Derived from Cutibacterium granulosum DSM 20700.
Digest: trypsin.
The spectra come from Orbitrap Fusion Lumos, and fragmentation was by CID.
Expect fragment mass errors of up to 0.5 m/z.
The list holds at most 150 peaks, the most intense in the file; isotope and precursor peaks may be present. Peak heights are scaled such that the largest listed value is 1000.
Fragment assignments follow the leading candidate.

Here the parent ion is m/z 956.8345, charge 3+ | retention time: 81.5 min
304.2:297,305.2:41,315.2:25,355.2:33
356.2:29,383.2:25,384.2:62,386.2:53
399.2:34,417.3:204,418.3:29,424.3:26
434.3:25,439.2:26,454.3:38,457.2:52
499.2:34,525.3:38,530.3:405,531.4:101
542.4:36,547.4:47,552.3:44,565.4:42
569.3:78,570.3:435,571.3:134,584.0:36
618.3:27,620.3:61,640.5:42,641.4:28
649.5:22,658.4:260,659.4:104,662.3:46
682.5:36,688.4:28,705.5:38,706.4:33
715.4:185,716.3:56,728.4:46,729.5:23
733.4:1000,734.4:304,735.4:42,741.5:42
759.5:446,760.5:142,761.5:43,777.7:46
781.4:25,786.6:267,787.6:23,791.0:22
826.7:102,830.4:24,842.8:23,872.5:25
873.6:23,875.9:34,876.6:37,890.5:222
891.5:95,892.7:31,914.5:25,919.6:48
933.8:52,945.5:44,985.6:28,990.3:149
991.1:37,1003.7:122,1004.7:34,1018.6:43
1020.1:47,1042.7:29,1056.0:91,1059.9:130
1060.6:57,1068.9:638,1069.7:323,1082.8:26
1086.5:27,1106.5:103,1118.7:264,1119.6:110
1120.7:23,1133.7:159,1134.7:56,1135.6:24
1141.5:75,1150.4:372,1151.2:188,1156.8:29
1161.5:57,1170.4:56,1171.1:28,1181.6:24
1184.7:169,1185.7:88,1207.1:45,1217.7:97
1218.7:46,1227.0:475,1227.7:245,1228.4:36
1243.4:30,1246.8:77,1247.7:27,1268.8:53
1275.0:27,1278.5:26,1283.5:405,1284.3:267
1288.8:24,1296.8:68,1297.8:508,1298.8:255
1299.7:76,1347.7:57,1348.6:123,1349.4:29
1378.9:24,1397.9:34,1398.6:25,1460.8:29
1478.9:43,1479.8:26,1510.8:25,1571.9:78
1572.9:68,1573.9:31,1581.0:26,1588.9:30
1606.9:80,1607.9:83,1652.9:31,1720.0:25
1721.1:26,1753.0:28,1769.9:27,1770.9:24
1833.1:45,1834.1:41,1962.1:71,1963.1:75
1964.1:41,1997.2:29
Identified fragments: 733.4: b(8), 1068.9: y(20) 2+, 1297.8: b(14), 1227.0: b(25) 2+, 759.5: y(6), 570.3: b(7), 530.3: y(4), 1283.5: b(26) 2+, 1150.4: y(21) 2+, 734.4: b(8) isotope, 304.2: y(2), 786.6: y(14) 2+, 1118.7: y(9), 658.4: y(5), 1298.8: b(14) isotope, 890.5: y(7), 417.3: y(3), 715.4: b(8)-H2O, 1184.7: b(13), 990.3: b(21) 2+, 760.5: y(6) isotope, 571.3: b(7) isotope, 1059.9: y(20)-H2O 2+, 1003.7: y(8), 1119.6: y(9) isotope, 659.4: y(5) isotope, 1106.5: b(23) 2+, 826.7: b(18) 2+, 531.4: y(4) isotope, 1217.7: y(10), 891.5: y(7) isotope, 1056.0: b(22) 2+, 1185.7: b(13) isotope, 1571.9: y(14), 1572.9: y(14) isotope, 1347.7: b(27) 2+, 716.3: b(8)-H2O isotope, 386.2: b(5), 457.2: b(6), 1020.1: y(19) 2+, 1218.7: y(10) isotope, 552.3: b(7)-H2O, 741.5: y(6)-H2O, 1004.7: y(8) isotope, 418.3: y(3) isotope, 985.6: y(8)-H2O, 1581.0: b(17), 315.2: b(4), 872.5: y(7)-H2O, 830.4: b(9), 1288.8: y(11)
Candidate sequences:
#1 ADGAAAIYPPGTVIPDAAVDLMTQLLER - 99%
PTMs: none | Calculated monoisotopic mass: 2867.4739 Da | Cleavages seen: 19 of 27 | Protein's organism: Cutibacterium granulosum